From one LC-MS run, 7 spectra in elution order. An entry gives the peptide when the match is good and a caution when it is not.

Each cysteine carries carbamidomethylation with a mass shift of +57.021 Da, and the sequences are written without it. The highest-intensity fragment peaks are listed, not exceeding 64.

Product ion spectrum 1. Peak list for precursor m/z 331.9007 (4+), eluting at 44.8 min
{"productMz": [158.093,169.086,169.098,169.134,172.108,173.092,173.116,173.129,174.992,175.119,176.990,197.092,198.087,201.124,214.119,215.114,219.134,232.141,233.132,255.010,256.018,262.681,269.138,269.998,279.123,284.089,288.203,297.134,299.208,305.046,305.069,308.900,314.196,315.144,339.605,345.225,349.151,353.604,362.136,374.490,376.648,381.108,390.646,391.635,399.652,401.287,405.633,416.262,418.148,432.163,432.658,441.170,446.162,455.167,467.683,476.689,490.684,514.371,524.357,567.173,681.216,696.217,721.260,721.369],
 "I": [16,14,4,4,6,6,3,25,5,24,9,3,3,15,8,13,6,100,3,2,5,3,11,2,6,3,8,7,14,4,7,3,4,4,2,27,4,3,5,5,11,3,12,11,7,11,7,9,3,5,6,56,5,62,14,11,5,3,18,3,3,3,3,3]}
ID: VNADEVGGEALGR plus a calcium ion in place of two protons (+37.947 Da), site not determined (probable, 90%)
Neutral mass: 1323.574 Da
Peak labels: {"y1-NH3": 158.093, "y3(2+)": 173.116, "y1": 175.119, "b2-NH3": 197.092, "b2": 214.119, "y2-NH3": 215.114, "y2": 232.141, "y3": 345.225, "int. E(ca)VGG": 381.108, "y4": 416.262, "b5": 567.173}

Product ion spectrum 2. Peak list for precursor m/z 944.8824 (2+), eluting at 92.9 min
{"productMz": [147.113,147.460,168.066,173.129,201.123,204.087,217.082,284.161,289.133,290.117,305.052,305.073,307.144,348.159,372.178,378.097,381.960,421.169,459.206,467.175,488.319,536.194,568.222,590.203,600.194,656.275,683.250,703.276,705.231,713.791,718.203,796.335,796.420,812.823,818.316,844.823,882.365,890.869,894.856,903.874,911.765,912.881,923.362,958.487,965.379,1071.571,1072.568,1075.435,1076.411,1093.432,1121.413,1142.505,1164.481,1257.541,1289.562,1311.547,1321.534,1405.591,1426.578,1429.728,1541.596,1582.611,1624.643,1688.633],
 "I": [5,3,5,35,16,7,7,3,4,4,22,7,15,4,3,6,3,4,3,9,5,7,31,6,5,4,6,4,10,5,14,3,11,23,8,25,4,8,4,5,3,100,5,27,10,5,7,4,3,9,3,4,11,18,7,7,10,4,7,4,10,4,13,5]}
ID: TVM(ox)DDFAQFLDTCCK with a sodium ion in place of a proton (+21.982 Da) (unlocalised) (probable, 90%)
Protein match: Albumin (Alb, P07724)
Neutral mass: 1887.750 Da
Peak labels: {"y1": 147.113, "a2": 173.129, "b2": 201.123, "b3-CH4SO": 284.161, "y2-H2O": 289.133, "y2-NH3": 290.117, "y2": 307.144, "b3": 348.159, "y3": 467.175, "b5-CH4SO": 536.194, "y4": 568.222, "b5": 600.194, "y5": 683.250, "y11(2+)": 713.791, "y6": 796.335, "y13-CH4SO(2+)": 812.823, "y13(2+)": 844.823, "b8-CH4SO": 882.365, "parent-CH4SO(2+)": 912.881, "b9-NH3": 1076.411, "b9": 1093.432, "y9": 1142.505, "b11-CH4SO": 1257.541, "y10": 1289.562, "b11": 1321.534, "y11": 1426.578, "y12": 1541.596, "b13": 1582.611, "y13-CH4SO": 1624.643, "y13": 1688.633}

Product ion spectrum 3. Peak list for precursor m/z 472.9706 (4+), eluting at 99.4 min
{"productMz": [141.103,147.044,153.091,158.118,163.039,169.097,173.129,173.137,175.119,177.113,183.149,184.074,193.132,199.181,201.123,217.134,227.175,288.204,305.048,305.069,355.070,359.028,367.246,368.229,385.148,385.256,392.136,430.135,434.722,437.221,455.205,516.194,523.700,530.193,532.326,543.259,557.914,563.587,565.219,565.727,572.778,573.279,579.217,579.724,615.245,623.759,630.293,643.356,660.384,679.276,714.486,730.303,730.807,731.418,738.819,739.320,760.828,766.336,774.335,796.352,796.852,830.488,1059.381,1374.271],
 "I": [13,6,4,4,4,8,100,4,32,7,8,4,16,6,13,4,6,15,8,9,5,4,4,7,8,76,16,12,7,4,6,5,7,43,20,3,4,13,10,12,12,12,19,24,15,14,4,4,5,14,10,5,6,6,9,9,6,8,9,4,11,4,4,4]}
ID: SIPACTDFEVAQFPLR plus a calcium ion in place of two protons (+37.947 Da), site not determined (probable, 90%)
Protein match: SPARC-like protein 1 (Sparcl1, P70663)
Neutral mass: 1887.853 Da
Peak labels: {"int. PA-CO": 141.103, "int. PA": 169.097, "a2": 173.129, "y1": 175.119, "y3(2+)": 193.132, "b2": 201.123, "y2": 288.204, "y3-H2O": 367.246, "y3-NH3": 368.229, "y3": 385.256, "y4": 532.326, "y9(2+)": 572.778, "y9(2+) iso1": 573.279, "b6": 630.293, "y5-NH3": 643.356, "y5": 660.384, "y6": 731.418, "y12(2+)": 760.828, "y13(2+)": 796.352, "y7": 830.488, "b9": 1059.381}

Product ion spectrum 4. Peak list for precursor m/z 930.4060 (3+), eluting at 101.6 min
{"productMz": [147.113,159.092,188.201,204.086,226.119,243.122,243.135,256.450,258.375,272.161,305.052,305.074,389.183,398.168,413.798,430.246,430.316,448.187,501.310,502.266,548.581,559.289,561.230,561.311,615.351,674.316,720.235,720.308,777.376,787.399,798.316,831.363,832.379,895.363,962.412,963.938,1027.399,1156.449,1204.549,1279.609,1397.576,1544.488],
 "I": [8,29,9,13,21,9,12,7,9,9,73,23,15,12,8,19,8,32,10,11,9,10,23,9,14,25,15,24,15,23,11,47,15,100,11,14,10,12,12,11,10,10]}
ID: GDPQYLLDSNTWIEEMPSEQM(ox)CK selected as M+2 (probable, 90%)
Modifications: oxidation on M21
Chemical formula: C118H179N29O43S3
Neutral mass: 2788.196 Da (M+2 peak)
Peak labels: {"y1": 147.113, "imm W": 159.092, "int. PQY": 389.183, "b4": 398.168, "y7(2+)": 448.187, "int. PQYL": 502.266, "b5": 561.230, "int. PQYLL": 615.351, "b6": 674.316, "b7": 787.399, "y6": 798.316, "y7-CH4SO": 831.363, "y7": 895.363, "y8-CH4SO": 962.412, "b11": 1204.549, "y11": 1397.576}

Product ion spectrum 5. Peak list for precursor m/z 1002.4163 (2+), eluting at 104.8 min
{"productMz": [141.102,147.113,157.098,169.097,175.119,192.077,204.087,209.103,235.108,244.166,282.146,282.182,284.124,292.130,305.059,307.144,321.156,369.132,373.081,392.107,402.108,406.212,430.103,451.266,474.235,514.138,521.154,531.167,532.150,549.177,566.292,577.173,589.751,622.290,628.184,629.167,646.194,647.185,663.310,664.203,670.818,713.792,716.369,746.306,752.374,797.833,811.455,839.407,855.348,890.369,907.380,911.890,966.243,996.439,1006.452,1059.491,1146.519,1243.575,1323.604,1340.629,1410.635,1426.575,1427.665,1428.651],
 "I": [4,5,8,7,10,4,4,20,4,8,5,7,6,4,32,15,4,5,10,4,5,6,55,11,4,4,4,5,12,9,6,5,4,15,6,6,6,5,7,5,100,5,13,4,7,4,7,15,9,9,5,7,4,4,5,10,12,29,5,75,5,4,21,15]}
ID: CDN(-nh3)GFSPPSGYSWDYLR (favoured, 70%); alternatively anything else (outside chance, 30%)
Neutral mass: 2002.818 Da
Peak labels: {"y1": 175.119, "int. FS": 235.108, "int. SPP": 282.146, "int. GFS": 292.130, "b3": 373.081, "a4": 402.108, "b4": 430.103, "y3": 451.266, "a5": 549.177, "y4": 566.292, "b5": 577.173, "y10(2+)": 622.290, "b6-H2O": 646.194, "b6": 664.203, "y11(2+)": 670.818, "y5": 752.374, "y6": 839.407, "y8": 1059.491, "y9": 1146.519, "y10": 1243.575, "y11-NH3": 1323.604, "y11": 1340.629, "y12-NH3": 1410.635, "y12": 1427.665}

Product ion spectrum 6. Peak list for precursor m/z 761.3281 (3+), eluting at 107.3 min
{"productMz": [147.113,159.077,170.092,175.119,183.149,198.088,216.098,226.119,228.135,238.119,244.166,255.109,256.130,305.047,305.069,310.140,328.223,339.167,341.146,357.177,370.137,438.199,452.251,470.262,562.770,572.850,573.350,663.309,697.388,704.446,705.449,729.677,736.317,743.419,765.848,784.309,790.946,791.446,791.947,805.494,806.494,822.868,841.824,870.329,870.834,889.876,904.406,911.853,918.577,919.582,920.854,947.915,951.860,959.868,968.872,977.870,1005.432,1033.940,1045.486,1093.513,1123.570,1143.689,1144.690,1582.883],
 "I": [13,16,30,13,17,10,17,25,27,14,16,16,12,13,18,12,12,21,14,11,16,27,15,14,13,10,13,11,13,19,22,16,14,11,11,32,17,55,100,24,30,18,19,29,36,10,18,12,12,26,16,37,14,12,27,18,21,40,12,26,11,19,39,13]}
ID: GGTGDSYNLAIESACTFGDPIV plus a potassium ion in place of a proton (+37.956 Da), site not determined (uncertain, 40%); alternatively anything else (uncertain, 60%)
Neutral mass: 2280.962 Da
Peak labels: {"b3-H2O": 198.088, "b3": 216.098, "b4-H2O": 255.109, "y3": 328.223, "b5-H2O": 370.137}

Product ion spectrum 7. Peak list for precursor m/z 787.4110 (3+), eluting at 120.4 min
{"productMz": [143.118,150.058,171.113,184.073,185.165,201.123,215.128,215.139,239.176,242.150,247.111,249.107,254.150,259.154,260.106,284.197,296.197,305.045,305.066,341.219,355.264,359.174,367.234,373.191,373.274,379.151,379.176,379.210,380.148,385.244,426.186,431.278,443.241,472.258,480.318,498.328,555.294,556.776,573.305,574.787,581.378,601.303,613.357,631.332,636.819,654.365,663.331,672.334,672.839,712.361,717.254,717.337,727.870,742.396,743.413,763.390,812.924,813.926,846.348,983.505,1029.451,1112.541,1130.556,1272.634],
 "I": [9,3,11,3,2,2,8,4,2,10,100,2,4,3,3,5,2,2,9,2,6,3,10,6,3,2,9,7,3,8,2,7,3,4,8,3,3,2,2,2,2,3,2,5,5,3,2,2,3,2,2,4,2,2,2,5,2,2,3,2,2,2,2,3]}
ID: AVLTIDETGTEAAAVTVLQMVPM (probable, 90%)
Modifications: none
Chemical formula: C102H174N24O35S2
Protein match: Alpha-1-antitrypsin 1-1 (Serpina1a, P07758)
Neutral mass: 2359.211 Da
Peptide ends: one end was not made by the enzyme
Peak labels: {"a2": 143.118, "y1": 150.058, "b2": 171.113, "int. VT": 201.123, "int. LT": 215.139, "int. LQ": 242.150, "y2": 247.111, "int. QM": 260.106, "b3": 284.197, "int. VLQ": 341.219, "int. QMV": 359.174, "b4-H2O": 367.234, "int. LQM": 373.191, "b4": 385.244, "int. VLQM": 472.258, "b5-H2O": 480.318, "b5": 498.328, "b6": 613.357, "b7": 742.396, "b10-H2O": 983.505, "b11-H2O": 1112.541, "b11": 1130.556, "b13": 1272.634}

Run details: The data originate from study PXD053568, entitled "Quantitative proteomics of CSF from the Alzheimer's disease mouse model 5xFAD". Species sampled: Mus musculus. Conditions of this sample: material: cerebrospinal fluid. Digest: trypsin. Measured on Q Exactive HF (HCD).